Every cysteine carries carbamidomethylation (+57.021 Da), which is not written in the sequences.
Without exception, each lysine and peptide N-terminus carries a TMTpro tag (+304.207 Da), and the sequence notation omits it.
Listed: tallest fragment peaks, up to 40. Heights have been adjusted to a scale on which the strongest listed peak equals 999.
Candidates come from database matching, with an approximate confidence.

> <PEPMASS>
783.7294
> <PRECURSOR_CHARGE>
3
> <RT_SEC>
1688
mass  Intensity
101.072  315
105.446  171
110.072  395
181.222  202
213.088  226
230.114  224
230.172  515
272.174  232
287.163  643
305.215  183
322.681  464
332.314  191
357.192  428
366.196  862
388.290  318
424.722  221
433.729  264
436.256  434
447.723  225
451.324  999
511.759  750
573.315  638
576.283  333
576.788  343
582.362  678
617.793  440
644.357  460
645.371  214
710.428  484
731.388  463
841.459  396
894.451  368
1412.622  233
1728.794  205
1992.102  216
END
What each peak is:
* 451.324 = y_1 +K
* 582.362 = y_2 +M
* 710.428 = y_3 +Q
* 841.459 = y_4 +M
* 436.256 = b_1 +M
* 573.315 = b_2 +H
* 287.163 = b_2 2+
* 644.357 = b_3 +A
* 322.681 = b_3 2+
* 731.388 = b_4 +S
* 366.196 = b_4 2+
* 894.451 = b_5 +Y
* 447.723 = b_5 2+
* 511.759 = b_6 2+ +Q
* 576.283 = b_7 2+ +E
* 357.192 = b_4-H2O 2+
* 617.793 = b_8-H2O 2+
* 230.114 = internal-TQ
* 101.072 = imm Q
* 110.072 = imm H
* 305.215 = cleaved tag
* 576.788 = b_7 2+ isotope
Proposed peptides:
- MHASYQETQQMQMK 99%
Mods: only the fixed ones
Calculated mass: 2348.1572 Da
Explained intensity: 77%
Protein match: Kinectin (Ktn1, Q61595)
Species: Mus musculus
Observed mass: 2348.166 Da

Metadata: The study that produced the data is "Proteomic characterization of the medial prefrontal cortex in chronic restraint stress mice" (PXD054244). The sample was taken from Mus musculus. Chronic restraint stress was used to model depression in mice, and proteins of the medial prefrontal cortex were compared between stressed and control mice by TMT-labelled quantitative proteomics. Differential proteins were analysed for functional enrichment, pointing to synaptic function, autophagy and Wnt2b/beta-catenin signalling. Sample details: material: medial prefrontal cortex. The protease used was trypsin. The experiment used Orbitrap Fusion Lumos as its mass spectrometer.